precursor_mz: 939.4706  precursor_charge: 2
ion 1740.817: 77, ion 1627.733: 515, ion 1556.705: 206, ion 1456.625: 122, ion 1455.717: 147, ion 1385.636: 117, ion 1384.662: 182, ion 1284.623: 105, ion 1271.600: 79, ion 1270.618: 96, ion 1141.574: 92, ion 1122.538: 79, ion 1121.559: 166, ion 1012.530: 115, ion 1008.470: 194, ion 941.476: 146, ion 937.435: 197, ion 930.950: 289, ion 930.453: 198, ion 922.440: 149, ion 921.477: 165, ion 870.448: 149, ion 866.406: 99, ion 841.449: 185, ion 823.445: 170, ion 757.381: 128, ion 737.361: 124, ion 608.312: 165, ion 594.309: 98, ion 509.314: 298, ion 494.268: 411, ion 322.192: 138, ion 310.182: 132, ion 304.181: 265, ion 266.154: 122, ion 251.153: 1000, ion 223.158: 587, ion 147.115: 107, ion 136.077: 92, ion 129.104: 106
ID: HLATGNYLAAEENPSYK
ID confidence: 99%
Elemental formula: C83H124N22O28; Calculated monoisotopic mass: 1876.8955 Da; Error: +16.6 ppm; Matched intensity: 74%; Cleavages seen: 14 of 16; Protein's organism: Homo sapiens; Observed mass: 1876.927 Da; Order not shown by the fragments: G5-N6, P14-S15
Assigned peaks: 129.10 is y1-H2O; 136.08 is imm. Y; 147.12 is y1; 223.16 is a2; 251.15 is b2; 304.18 is b3-H2O; 310.18 is y2; 322.19 is b3; 494.27 is y4; 594.31 is b6; 608.31 is y5; 737.36 is y6; 757.38 is b7; 866.41 is y7; 870.45 is b8; 930.45 is precursor-H2O(2+); 930.95 is precursor-NH3(2+); 937.44 is y8; 941.48 is b9; 1008.47 is y9; 1012.53 is b10; 1121.56 is y10; 1141.57 is b11; 1270.62 is b12; 1284.62 is y11; 1384.66 is b13; 1455.72 is y13; 1556.71 is y14; 1740.82 is y16

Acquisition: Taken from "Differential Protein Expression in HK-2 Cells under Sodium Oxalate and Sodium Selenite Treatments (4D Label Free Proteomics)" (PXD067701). This one is from Homo sapiens. Conditions of this sample: strain: HK-2; material: cells; treatment: sodium oxalate. Digestion enzyme: trypsin. Instrument: Q Exactive (fragmentation by HCD).